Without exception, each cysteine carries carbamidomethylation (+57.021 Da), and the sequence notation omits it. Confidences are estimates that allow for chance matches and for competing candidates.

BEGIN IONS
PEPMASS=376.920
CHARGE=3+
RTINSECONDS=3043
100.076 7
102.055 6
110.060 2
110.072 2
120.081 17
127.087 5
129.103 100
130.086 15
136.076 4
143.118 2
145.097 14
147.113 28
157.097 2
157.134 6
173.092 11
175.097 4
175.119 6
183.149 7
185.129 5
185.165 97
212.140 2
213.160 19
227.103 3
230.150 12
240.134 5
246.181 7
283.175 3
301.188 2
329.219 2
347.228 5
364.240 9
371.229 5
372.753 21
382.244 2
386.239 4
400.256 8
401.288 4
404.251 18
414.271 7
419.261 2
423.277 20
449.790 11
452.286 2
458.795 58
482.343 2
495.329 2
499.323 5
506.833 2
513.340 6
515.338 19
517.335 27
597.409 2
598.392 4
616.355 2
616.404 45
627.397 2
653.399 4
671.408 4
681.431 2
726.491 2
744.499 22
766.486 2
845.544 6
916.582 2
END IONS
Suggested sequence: VIATKVLGTVK (moderate); else VLATKVLGTVK (very weak)
The sequence fits with Ile and with Leu.
Precursor neutral mass: 1127.738 Da
Fragment ions, assuming the first: 129.103 (y(1)-H2O); 130.086 (y(1)-NH3); 145.097 (int AT-CO); 147.113 (y(1)); 157.134 (int IA-CO); 173.092 (int AT); 185.129 (int IA); 185.165 (a(2)); 212.140 (int TK-H2O); 213.160 (b(2)); 230.150 (int TK); 246.181 (y(2)); 283.175 (int ATK-H2O); 301.188 (int ATK); 329.219 (y(3)-H2O); 347.228 (y(3)); 364.240 (y(7)-NH3(2+)); 371.229 (int VLGT); 372.753 (y(7)(2+)); 386.239 (y(4)-H2O); 400.256 (int ATKV); 404.251 (y(4)); 414.271 (y(8)-H2O(2+)); 423.277 (y(8)(2+)); 449.790 (y(9)-H2O(2+)); 458.795 (y(9)(2+)); 495.329 (b(5)-H2O); 499.323 (y(5)-H2O); 513.340 (b(5)); 515.338 (y(10)(2+)); 517.335 (y(5)); 598.392 (y(6)-H2O); 616.404 (y(6)); 726.491 (y(7)-H2O); 744.499 (y(7)); 845.544 (y(8)); 916.582 (y(9))

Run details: Species of origin: Homo sapiens. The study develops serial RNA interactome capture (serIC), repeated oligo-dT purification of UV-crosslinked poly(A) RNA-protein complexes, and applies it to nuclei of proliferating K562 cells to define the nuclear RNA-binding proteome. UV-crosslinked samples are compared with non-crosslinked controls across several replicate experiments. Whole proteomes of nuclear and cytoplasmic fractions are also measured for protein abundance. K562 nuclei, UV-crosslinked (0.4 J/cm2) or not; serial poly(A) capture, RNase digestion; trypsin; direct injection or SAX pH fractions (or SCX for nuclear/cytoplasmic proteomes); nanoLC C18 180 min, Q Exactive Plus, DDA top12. Sample details: strain: K562; material: cytoplasmic fraction; extract: total protein; method: nanoLC-MS/MS Q Exactive Plus, data-dependent. Digest: trypsin. Acquired with HCD fragmentation.